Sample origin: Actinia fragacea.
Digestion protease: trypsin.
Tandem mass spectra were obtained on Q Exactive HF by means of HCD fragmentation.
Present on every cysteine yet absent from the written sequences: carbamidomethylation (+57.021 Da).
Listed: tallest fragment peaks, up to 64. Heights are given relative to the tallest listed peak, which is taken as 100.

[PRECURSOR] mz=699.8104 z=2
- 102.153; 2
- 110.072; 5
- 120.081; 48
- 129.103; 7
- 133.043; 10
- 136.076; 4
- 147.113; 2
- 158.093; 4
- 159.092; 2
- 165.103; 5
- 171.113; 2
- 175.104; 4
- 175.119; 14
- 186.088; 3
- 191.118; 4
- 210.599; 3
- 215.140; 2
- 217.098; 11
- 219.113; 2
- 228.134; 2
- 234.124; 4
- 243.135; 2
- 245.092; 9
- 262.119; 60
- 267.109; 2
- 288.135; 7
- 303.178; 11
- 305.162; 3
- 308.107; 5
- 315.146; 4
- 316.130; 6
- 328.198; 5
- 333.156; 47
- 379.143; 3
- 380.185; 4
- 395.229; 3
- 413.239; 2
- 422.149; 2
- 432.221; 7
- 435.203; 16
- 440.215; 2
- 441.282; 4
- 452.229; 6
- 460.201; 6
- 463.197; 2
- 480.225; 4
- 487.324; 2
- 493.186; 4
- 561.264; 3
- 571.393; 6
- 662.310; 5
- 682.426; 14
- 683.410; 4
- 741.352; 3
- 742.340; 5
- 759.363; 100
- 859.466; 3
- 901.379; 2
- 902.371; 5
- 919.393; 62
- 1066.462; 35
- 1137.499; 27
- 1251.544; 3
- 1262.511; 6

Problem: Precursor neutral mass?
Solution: 1397.606 Da = 2 × (m/z − 1.00728).

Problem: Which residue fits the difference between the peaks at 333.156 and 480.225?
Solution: Observed 147.069, residue mass 147.068, matched to phenylalanine (F).

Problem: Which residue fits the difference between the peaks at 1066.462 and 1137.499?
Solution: Delta = 71.037; match: alanine (A) (residue mass 71.037).

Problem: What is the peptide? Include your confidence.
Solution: FNAFCPTEEQR (almost certain)

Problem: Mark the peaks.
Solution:
y1 175.119
y2 303.178
y3 432.221
y4 561.264
y5 662.310
y6 759.363
y6²⁺ 380.185
y7 919.393
y7²⁺ 460.201
y8 1066.462
y9 1137.499
y10 1251.544
b2 262.119
b3 333.156
b4 480.225
y1-NH3 158.093
y6-H2O 741.352
y6-NH3 742.340
y7-H2O 901.379
y7-NH3 902.371
b2-NH3 245.092
b3-H2O 315.146
b3-NH3 316.130
b4-NH3 463.197
a2 234.124
a3 305.162
a4 452.229
NA internal 186.088
AF-CO internal 191.118
AF internal 219.113
FC internal 308.107
AFC internal 379.143
NAFC internal 493.186
F immonium 120.081
C(cam) immonium 133.043

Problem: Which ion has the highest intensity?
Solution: m/z 759.363 corresponds to y6, i.e. the last 6 residues (PTEEQR), charge 1+.

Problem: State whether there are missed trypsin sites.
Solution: No.

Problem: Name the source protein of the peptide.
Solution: Uncharacterized protein LOC116295164 (LOC116295164, A0A6P8I1K6, Actinia tenebrosa), residues 130 to 140.

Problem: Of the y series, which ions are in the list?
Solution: y1, y2, y3, y4, y5, y6, y7, y8, y9 and y10.